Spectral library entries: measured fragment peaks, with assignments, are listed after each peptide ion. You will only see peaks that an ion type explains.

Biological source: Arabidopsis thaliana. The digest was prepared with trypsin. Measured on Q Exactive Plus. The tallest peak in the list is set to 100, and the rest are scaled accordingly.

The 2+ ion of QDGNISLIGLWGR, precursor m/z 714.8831
101.071	13	a1
159.092	12	W immonium
172.072	8	GN internal
175.119	16	y1
200.139	11	NI-CO internal
201.123	5	IS internal
216.098	7	a2
226.083	9	b2-H2O
227.066	11	b2-NH3
228.134	10	NI internal
232.141	14	y2
244.093	19	b2
287.100	6	DGN internal
397.148	9	b4-H2O
398.131	29	b4-NH3
401.194	5	y3-NH3
415.157	16	b4
418.220	20	y3
510.233	5	b5-H2O
511.216	30	b5-NH3
531.304	7	y4
588.326	62	y5
598.247	7	b6-NH3
701.411	43	y6
705.878	33	precursor-H2O 2+
814.494	30	y7
901.526	100	y8
1014.609	18	y9
1128.650	7	y10
1185.673	20	y11
1300.705	8	y12
Probability correct: 99%

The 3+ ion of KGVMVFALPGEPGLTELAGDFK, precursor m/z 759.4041
197.128	7	LT-H2O internal
215.138	8	LT internal
243.132	8	EL internal
268.165	16	b3-NH3
284.123	71	PGE internal
294.181	35	y2
409.208	7	y3
466.228	15	y4
515.301	15	b5
537.264	24	y5
574.303	50	y11 2+
650.350	22	y6
662.366	12	b6
715.863	10	y14 2+
733.406	32	b7
779.391	21	y7
818.497	11	a8
846.490	100	b8
880.439	48	y8
993.531	11	y9
1050.543	28	y10
1129.605	49	b11
1147.597	78	y11
1333.666	8	y13
1430.709	7	y14
Probability correct: 99%

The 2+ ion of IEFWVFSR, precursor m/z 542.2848
84.045	6	E-H2O immonium
86.097	100	L/I immonium
102.055	6	E immonium
112.087	2	R-NH3 immonium
120.081	23	F immonium
158.092	3	y1-NH3
159.091	9	W immonium
175.119	10	y1
215.139	44	a2
243.134	46	b2
262.150	4	y2
286.153	2	WV internal
306.159	8	FW-CO internal
334.154	12	FW internal
390.201	4	b3
392.193	4	y3-NH3
409.219	19	y3
433.224	2	FWV internal
508.287	36	y4
694.365	34	y5
841.436	63	y6
970.476	18	y7
Probability correct: 99%

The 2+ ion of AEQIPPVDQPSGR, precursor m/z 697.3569
101.071	31	Q immonium
175.120	14	y1
201.087	17	b2
329.145	71	b3
476.744	39	y9 2+
544.282	23	y5
855.427	11	y8
952.488	100	y9
Probability correct: 99%

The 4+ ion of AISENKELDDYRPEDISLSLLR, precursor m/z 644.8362
185.128	33	b2
189.087	14	SE-CO internal
201.123	15	IS internal
217.082	17	SE internal
243.146	14	NK internal
271.177	6	y2-NH3
288.203	13	y2
301.205	4	y5 2+
331.125	8	SEN internal
401.287	18	y3
459.217	6	SENK internal
488.319	80	y4
601.403	30	y5
688.436	33	y6
726.045	8	y18 3+
731.407	100	y12 2+
772.383	8	b7
788.922	26	y13 2+
798.073	43	y20 3+
801.518	15	y7
846.434	31	y14 2+
879.400	5	b15-H2O 2+
879.904	7	b15-H2O 2+ 13C
888.408	44	b15 2+
902.976	40	y15 2+
944.948	8	b16 2+
958.488	8	y16-H2O 2+
967.496	53	y16 2+
979.462	14	b17-H2O 2+
988.465	11	b17 2+
1000.503	4	b9
1031.546	14	y17 2+
1080.050	4	y18-NH3 2+
1088.567	9	y18 2+
1142.642	11	y10
Probability correct: 99%

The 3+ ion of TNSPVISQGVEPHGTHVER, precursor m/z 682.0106
175.118	34	y1
198.087	15	b2-H2O
199.071	17	b2-NH3
216.098	100	b2
266.148	25	SPV-H2O internal
284.160	39	SPV internal
303.130	28	b3
310.211	13	PVI internal
397.243	16	SPVI internal
457.730	12	y8-H2O 2+
466.738	26	y8 2+
482.230	11	b5-NH3
609.305	16	y11 2+
698.356	25	y6
716.849	59	y13 2+
773.387	57	y14 2+
822.933	18	y15 2+
871.450	25	y16 2+
871.950	34	y16 2+ 13C
932.468	82	y8
1061.516	27	y9
1217.601	19	y11
1218.610	22	y11 13C
1432.695	14	y13
Probability correct: 99%